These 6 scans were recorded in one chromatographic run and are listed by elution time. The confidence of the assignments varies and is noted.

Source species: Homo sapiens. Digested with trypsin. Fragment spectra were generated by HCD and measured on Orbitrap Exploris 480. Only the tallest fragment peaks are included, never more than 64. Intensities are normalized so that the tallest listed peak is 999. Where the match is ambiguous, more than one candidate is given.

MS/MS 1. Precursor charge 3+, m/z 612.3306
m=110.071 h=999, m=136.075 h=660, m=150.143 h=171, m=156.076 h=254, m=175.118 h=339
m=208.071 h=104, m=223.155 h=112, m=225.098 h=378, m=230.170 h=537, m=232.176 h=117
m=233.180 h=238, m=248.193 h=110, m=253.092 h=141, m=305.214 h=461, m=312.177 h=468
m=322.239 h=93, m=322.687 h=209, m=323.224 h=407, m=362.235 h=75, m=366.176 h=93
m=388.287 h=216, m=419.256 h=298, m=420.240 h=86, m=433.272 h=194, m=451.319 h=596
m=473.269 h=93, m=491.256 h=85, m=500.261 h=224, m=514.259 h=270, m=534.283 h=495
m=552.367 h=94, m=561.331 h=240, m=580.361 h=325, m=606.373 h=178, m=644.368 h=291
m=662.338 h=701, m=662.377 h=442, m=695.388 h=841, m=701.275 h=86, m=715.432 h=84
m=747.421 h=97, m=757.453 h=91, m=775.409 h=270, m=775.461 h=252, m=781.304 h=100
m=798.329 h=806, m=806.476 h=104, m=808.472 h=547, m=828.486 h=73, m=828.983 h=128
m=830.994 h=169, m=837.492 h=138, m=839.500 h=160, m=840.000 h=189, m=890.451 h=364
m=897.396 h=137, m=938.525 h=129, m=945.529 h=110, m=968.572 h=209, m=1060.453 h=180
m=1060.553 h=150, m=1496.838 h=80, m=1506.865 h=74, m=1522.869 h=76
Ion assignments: 110.071 -> H immonium, 305.214 -> cleaved tag, 366.176 -> int IDH, 419.256 -> b1, 451.319 -> y1, 473.269 -> y5++, 514.259 -> b6++, 534.283 -> b2, 580.361 -> y2, 662.338 -> b3, 695.388 -> y3, 808.472 -> y4, 890.451 -> b5, 945.529 -> y5, 1060.553 -> y6
Assignment: [TMTpro]-NN[Deamidated]QIDHIDEK[TMTpro]
How sure: good
Alternatives: [TMTpro]-N[Deamidated]NQIDHIDEK[TMTpro] (speculative)
The peaks do not settle the modification site.
Theoretical neutral mass: 1833.9718 Da

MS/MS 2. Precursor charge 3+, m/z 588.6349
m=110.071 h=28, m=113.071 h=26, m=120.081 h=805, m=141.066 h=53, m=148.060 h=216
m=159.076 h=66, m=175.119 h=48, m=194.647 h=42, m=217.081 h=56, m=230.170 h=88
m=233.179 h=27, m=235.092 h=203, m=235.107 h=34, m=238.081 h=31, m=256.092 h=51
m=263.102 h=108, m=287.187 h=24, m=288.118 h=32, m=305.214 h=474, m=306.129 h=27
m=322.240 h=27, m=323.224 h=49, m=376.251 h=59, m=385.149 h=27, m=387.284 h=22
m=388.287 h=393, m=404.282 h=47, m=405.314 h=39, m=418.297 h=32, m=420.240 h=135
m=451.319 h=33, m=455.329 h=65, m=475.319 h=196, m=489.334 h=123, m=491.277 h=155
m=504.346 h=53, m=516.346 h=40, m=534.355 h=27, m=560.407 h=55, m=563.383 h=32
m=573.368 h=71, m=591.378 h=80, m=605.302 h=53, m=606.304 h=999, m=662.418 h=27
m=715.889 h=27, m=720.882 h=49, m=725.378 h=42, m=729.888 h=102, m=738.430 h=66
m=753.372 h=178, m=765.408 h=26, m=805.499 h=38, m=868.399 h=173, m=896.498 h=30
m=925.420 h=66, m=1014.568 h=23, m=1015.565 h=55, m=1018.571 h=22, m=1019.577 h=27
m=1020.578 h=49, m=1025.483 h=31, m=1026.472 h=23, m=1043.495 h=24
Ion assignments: 120.081 -> F immonium, 141.066 -> int GT-H2O, 148.060 -> y1, 159.076 -> int GT, 217.081 -> y2-H2O, 235.092 -> y2, 235.107 -> int DF-CO, 263.102 -> int DF, 288.118 -> y3-H2O, 305.214 -> cleaved tag, 306.129 -> y3, 420.240 -> b1, 491.277 -> b2, 504.346 -> int K[TMTpro]A, 516.346 -> int TK[TMTpro]-H2O, 534.355 -> int TK[TMTpro], 573.368 -> int GTK[TMTpro]-H2O, 591.378 -> int GTK[TMTpro], 606.304 -> b3, 662.418 -> int GTK[TMTpro]A, 720.882 -> b8-H2O++, 725.378 -> a4, 729.888 -> b8++, 738.430 -> y4, 753.372 -> b4, 765.408 -> b9++, 868.399 -> b5, 896.498 -> y6, 925.420 -> b6, 1026.472 -> b7
Assignment: [TMTpro]-DADFN[Deamidated]GTK[TMTpro]ASE
How sure: firm
Theoretical neutral mass: 1762.8871 Da

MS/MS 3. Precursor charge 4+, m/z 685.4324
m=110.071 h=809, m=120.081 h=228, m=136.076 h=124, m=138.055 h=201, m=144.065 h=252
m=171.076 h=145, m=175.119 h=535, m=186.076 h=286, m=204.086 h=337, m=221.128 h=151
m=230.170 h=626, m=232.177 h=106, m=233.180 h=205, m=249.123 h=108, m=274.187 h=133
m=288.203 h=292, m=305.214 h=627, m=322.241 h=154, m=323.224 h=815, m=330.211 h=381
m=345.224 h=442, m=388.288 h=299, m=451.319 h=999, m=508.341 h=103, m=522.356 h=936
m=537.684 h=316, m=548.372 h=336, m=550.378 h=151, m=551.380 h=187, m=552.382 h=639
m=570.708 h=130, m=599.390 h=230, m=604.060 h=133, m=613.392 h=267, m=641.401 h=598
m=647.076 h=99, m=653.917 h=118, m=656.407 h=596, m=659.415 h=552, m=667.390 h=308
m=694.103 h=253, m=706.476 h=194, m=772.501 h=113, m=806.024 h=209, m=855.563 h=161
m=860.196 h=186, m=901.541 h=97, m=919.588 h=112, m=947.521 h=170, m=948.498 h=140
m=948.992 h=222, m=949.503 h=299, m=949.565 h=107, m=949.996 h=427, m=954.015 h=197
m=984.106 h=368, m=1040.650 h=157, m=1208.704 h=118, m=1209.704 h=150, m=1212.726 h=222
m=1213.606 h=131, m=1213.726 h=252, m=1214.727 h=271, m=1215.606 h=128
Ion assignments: none
Assignment: no peptide assigned

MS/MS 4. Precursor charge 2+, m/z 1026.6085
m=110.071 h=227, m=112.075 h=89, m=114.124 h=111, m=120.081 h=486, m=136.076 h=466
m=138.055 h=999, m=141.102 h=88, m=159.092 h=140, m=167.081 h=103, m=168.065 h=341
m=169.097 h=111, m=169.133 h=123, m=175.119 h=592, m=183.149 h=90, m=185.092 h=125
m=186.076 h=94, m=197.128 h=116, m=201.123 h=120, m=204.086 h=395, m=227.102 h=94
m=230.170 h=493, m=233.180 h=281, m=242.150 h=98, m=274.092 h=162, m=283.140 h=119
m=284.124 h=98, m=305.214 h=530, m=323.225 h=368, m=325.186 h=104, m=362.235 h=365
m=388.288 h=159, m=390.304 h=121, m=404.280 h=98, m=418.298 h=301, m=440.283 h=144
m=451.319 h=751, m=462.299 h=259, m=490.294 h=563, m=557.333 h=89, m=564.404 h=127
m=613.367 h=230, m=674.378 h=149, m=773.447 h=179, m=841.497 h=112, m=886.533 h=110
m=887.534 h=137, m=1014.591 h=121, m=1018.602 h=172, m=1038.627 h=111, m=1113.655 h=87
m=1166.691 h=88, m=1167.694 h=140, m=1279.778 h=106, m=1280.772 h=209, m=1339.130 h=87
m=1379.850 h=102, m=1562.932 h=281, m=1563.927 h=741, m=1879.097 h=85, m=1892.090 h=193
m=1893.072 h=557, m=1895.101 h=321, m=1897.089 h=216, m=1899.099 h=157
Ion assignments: 175.119 -> y1, 305.214 -> cleaved tag, 325.186 -> int NLP, 362.235 -> b1, 440.283 -> int VLQV, 462.299 -> a2, 490.294 -> b2, 613.367 -> y5, 674.378 -> b4, 773.447 -> b5, 886.533 -> b6, 1014.591 -> b7, 1038.627 -> y9, 1113.655 -> b8, 1166.691 -> y10, 1279.778 -> y11, 1562.932 -> y14
Assignment: [TMTpro]-GQPSVLQVVNLPIVER
How sure: firm
Theoretical neutral mass: 2051.2064 Da

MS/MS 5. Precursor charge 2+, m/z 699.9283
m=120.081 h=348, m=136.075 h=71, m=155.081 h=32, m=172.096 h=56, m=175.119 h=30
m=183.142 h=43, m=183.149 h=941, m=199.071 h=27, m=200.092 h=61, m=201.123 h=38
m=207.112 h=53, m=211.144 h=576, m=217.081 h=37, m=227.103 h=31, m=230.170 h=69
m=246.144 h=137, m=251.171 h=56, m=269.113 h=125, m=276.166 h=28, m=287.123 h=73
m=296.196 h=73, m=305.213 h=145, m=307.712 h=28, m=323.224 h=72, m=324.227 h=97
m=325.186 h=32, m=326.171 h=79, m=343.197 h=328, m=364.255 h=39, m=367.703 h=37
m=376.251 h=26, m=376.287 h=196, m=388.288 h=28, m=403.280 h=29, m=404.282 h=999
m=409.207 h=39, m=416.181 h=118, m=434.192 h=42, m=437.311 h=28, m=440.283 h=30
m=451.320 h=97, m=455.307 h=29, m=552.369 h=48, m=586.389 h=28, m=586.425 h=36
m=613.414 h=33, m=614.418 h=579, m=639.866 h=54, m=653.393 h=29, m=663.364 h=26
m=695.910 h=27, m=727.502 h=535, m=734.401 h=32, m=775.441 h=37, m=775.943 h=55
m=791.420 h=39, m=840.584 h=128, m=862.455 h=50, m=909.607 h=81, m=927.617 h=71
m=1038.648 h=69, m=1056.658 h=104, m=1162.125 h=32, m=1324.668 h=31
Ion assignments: 183.149 -> int PL-CO, 199.071 -> int SE-H2O, 201.123 -> int LS, 211.144 -> int PL, 217.081 -> int SE, 227.103 -> int EP, 246.144 -> y2, 305.213 -> cleaved tag, 324.227 -> int PLL, 325.186 -> y3-H2O, 326.171 -> y3-NH3, 343.197 -> y3, 376.287 -> a1, 404.282 -> b1, 437.311 -> int PLLL, 586.425 -> a3, 614.418 -> b3, 727.502 -> b4, 840.584 -> b5, 909.607 -> b6-H2O, 927.617 -> b6, 1038.648 -> b7-H2O, 1056.658 -> b7
Assignment: [TMTpro]-VPLLLSEPIN
How sure: firm
Theoretical neutral mass: 1397.8455 Da; Peptide ends: one end was not made by the enzyme

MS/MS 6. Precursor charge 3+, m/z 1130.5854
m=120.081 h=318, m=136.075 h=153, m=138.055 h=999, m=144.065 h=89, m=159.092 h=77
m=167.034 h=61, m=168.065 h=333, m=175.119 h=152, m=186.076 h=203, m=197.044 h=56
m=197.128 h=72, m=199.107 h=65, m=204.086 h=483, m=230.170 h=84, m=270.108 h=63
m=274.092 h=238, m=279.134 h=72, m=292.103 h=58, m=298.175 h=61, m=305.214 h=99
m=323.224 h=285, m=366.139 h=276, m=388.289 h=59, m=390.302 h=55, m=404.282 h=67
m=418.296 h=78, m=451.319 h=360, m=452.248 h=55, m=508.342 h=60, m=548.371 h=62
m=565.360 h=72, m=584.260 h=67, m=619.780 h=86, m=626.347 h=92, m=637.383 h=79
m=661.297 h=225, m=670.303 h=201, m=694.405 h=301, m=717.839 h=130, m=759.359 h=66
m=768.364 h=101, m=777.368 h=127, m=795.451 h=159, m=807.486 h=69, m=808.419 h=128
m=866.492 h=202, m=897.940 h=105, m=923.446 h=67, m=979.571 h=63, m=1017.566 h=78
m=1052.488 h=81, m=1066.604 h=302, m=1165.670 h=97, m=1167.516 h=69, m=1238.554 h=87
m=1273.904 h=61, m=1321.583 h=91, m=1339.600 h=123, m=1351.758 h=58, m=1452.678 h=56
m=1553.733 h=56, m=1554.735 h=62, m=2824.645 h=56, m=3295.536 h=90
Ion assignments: 159.092 -> W immonium, 305.214 -> cleaved tag, 451.319 -> y1, 452.248 -> b1, 637.383 -> y3, 694.405 -> y4, 795.451 -> y5, 808.419 -> b4, 866.492 -> y6, 923.446 -> b5, 979.571 -> y7, 1052.488 -> b6, 1066.604 -> y8, 1165.670 -> y9, 1167.516 -> b7, 1238.554 -> b8, 1321.583 -> b9-H2O, 1339.600 -> b9, 1351.758 -> y10, 1452.678 -> b10, 1553.733 -> b11, 1554.735 -> b11 M+1
Assignment: [TMTpro]-M[Oxidation]QDLDEDATLTQLATAWVSLATGGEK[TMTpro] isolated at M+1
How sure: firm
Theoretical neutral mass: 3387.7365 Da